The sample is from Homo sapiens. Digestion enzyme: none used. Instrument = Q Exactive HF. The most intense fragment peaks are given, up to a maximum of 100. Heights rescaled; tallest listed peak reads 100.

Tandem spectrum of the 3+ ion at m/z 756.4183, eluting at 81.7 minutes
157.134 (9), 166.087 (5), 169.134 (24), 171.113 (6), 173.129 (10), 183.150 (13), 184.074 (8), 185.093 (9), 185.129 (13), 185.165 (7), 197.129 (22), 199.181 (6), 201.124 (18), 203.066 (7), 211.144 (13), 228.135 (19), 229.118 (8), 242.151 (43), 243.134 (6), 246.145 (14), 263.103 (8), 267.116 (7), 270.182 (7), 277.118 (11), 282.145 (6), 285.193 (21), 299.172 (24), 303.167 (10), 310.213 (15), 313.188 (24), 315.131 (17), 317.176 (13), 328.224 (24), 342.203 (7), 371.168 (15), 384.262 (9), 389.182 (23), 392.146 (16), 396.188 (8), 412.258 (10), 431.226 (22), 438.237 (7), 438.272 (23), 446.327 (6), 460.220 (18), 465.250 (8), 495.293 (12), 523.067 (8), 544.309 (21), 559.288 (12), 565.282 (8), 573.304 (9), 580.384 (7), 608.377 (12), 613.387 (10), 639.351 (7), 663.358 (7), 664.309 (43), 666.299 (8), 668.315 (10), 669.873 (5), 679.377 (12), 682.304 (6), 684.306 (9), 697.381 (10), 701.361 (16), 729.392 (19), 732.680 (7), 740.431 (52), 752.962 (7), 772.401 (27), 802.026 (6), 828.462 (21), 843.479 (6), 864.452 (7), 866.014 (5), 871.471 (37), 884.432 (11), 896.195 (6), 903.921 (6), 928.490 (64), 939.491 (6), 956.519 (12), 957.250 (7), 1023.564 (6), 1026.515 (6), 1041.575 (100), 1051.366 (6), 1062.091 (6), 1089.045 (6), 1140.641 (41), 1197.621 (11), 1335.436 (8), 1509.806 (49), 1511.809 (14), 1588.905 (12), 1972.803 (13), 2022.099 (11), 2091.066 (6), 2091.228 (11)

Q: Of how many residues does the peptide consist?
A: The peptide has 23 residues.

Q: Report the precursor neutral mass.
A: 2266.233 Da, found by subtracting 1.00728 from the m/z and multiplying the difference by 3.

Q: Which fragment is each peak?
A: 246.145: y2 +LN, 303.167: y3 +G, 431.226: y4 +Q, 544.309: y5 +L, 740.431: y7 +PV, 185.129: b2 +LA, 242.151: b3 +G, 313.188: b4 +A, 573.304: b6 +PY, 701.361: b7 +Q, 772.401: b8 +A, 871.471: b9 +V, 928.490: b10 +G, 1041.575: b11 +L, 1140.641: b12 +V, 2022.099: b21, 228.135: y2-H2O, 229.118: y2-NH3, 1023.564: b11-H2O, 1509.806: b16-H2O, 157.134: a2, 285.193: a4, 843.479: a9, 270.182: int(VGL), 299.172: int(QAV), 310.213: int(PVL), 389.182: int(PYQ), 412.258: int(LQGL), 438.272: int(PVLQ), 460.220: int(APYQ), 495.293: int(PVLQG), 559.288: int(PYQAV), 608.377: int(PVLQGL)

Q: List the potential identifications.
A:
* LAGAPYQAVGLVQGTTPVLQGLN (near certain)

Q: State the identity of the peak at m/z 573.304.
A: Identity of m/z 573.304: b6 - the first 6 residues (LAGAPY), charge 1+.

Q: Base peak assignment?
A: Ion: b11. m/z: 1041.575. Corresponds to the first 11 residues (LAGAPYQAVGL), charge 1+.

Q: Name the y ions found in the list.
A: y2, y3, y4, y5 and y7.